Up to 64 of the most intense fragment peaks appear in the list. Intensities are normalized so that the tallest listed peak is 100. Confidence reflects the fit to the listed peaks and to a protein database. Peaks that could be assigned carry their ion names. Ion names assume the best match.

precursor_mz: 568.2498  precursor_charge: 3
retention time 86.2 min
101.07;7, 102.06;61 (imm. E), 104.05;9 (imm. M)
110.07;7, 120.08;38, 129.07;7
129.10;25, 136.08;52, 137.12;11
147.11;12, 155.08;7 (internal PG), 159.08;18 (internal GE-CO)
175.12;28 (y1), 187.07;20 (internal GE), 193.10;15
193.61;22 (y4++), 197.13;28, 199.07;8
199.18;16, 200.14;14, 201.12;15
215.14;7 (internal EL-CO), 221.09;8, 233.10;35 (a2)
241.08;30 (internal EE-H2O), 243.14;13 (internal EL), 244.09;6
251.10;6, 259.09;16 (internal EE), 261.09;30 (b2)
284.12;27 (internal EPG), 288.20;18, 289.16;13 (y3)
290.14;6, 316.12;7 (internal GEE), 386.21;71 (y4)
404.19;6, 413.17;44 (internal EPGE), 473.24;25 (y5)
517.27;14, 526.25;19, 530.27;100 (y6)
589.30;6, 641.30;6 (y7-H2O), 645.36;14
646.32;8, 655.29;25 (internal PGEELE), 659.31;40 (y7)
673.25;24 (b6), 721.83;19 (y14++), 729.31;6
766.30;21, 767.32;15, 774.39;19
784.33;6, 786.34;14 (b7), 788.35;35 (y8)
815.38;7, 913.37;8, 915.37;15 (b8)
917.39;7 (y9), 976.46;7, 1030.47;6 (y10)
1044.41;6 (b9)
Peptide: MEPGEELEEEGSPGGR (99%)
PTMs: none
Formula: C68H107N19O30S
Backbone bonds with an ion: 10 of 15
Measured neutral mass: 1701.728 Da

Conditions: The material is from Homo sapiens. Sample details: material: FFPE prostate tissue; extract: whole cell protein extract; method: super-SILAC spike-in, SAX fractionation, Q Exactive. The digest was prepared with trypsin. Fragmentation used: HCD.